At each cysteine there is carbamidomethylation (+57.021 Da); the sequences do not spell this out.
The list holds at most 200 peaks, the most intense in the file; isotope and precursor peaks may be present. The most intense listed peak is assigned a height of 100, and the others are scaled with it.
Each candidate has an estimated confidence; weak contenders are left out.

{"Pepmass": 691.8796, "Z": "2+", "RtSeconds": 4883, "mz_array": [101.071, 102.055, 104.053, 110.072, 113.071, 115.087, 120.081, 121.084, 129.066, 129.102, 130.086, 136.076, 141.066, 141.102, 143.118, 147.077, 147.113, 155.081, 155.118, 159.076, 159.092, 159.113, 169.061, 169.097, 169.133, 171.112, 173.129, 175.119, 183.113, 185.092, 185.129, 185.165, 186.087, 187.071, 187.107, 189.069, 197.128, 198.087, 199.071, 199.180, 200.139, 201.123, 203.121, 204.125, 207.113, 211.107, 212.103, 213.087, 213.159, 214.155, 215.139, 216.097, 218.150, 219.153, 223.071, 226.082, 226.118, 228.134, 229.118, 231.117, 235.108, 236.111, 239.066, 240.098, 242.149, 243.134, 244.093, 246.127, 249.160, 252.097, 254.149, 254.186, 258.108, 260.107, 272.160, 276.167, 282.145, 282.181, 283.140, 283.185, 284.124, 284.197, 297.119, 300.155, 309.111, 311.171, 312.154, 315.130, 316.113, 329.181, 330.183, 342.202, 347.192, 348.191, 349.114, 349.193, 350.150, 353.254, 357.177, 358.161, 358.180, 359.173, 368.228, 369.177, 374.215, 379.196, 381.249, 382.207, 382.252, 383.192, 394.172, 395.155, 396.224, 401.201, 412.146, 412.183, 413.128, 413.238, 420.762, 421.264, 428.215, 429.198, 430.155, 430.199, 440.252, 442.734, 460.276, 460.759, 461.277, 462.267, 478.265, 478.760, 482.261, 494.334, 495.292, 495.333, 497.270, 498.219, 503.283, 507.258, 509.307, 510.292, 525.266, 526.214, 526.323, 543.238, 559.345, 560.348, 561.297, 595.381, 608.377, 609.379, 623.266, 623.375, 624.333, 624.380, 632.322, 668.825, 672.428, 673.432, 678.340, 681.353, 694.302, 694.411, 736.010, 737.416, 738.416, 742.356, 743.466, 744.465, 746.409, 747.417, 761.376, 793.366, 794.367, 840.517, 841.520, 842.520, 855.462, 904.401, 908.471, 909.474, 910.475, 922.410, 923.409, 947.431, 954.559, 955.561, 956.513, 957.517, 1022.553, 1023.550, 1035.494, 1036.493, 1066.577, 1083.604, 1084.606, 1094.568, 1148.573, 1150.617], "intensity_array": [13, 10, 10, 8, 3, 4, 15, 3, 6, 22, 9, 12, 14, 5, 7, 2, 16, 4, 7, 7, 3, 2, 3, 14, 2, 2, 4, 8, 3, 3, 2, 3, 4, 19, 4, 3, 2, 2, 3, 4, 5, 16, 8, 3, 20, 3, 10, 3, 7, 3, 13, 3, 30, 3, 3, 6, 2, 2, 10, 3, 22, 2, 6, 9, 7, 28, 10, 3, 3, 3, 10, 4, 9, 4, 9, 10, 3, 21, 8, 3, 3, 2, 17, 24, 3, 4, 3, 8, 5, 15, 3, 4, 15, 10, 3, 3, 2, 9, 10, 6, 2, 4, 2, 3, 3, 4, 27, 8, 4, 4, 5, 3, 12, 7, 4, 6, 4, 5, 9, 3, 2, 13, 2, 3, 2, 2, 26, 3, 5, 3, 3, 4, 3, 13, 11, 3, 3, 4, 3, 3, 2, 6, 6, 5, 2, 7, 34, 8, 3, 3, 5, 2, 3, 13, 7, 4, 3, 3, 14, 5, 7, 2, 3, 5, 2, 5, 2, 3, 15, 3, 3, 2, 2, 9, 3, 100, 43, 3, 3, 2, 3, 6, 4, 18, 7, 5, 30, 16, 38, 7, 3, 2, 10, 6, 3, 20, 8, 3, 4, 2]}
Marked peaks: 147.11: y1 +K; 218.15: y2 +A; 347.19: y3 +E; 460.28: y4 +I; 559.35: y5 +V; 672.43: y6 +I; 743.47: y7 +A; 840.52: y8 +P; 420.76: y8^2; 954.56: y9 +N; 1083.60: y10 +E; 187.07: b2 +AD; 300.16: b3 +I; 429.20: b4 +E; 543.24: b5 +N; 129.10: y1-18; 130.09: y1-17; 200.14: y2-18; 201.12: y2-17; 329.18: y3-18; 1066.58: y10-17; 169.06: b2-18; 282.15: b3-18; 526.21: b5-17; 623.27: b6-17; 694.30: b7-17; 1148.57: b11-17; 159.08: a2; 272.16: a3; 401.20: a4; 282.18: internal-PAI; 283.14: internal-NPA; 284.20: internal-AIV; 342.20: internal-VIE; 357.18: internal-IEN; 358.16: internal-DIE; 381.25: internal-PAIV; 396.22: internal-NPAI; 412.18: internal-ENPA; 413.24: internal-VIEA; 494.33: internal-PAIVI; 623.38: internal-PAIVIE; 102.06: E immonium; 219.15: y2 isotope; 283.19: internal-PAI isotope; 330.18: y3-18 isotope; 358.18: internal-IEN isotope; 382.25: internal-PAIV isotope; 421.26: y8^2 isotope; 430.20: b4 isotope; 461.28: y4 isotope; 495.33: internal-PAIVI isotope; 560.35: y5 isotope; 624.38: internal-PAIVIE isotope; 673.43: y6 isotope; 744.47: y7 isotope; 841.52: y8 isotope; 842.52: y8 2nd isotope; 955.56: y9 isotope; 1084.61: y10 isotope
Best hit: ADIENPAIVIEAK (confident, 99%)
Modified residues: none | Elemental formula: C61H103N15O21 | Share of listed intensity explained: 49% | Backbone bonds with an ion: 11 of 12 | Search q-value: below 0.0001 | Order not shown by the fragments: A1-D2

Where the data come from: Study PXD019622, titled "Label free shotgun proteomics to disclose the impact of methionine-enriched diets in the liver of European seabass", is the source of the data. Taxon: Dicentrarchus labrax. Recorded for this sample: material: liver; time: 85 days of feeding. The proteins underwent trypsin digestion. The measurements were made on Q Exactive.